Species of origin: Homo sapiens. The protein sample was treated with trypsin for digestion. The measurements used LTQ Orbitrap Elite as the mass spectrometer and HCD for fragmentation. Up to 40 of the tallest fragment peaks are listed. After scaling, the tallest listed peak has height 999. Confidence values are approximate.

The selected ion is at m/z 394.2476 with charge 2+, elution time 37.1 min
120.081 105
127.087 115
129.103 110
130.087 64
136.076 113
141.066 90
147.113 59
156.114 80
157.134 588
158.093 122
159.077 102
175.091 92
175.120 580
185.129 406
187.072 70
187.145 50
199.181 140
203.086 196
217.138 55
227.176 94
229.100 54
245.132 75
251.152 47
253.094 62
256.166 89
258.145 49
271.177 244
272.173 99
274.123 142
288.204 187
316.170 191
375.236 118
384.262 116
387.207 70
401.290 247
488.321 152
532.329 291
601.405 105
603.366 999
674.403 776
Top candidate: IAMAIIR
Conf.: tentative, 50%
Next best: LAMAILR [tentative, 50%]
The sequence fits with Ile and with Leu.
Neutral mass: 786.481 Da
Fragment assignments (first sequence): 175.120 y(1), 288.204 y(2), 401.290 y(3), 603.366 y(5), 674.403 y(6), 185.129 b(2), 316.170 b(3), 387.207 b(4), 158.093 y(1)-NH3, 271.177 y(2)-NH3, 384.262 y(3)-NH3, 157.134 a(2), 175.091 int. AM-CO, 199.181 int. II-CO, 203.086 int. AM, 227.176 int. II, 274.123 int. AMA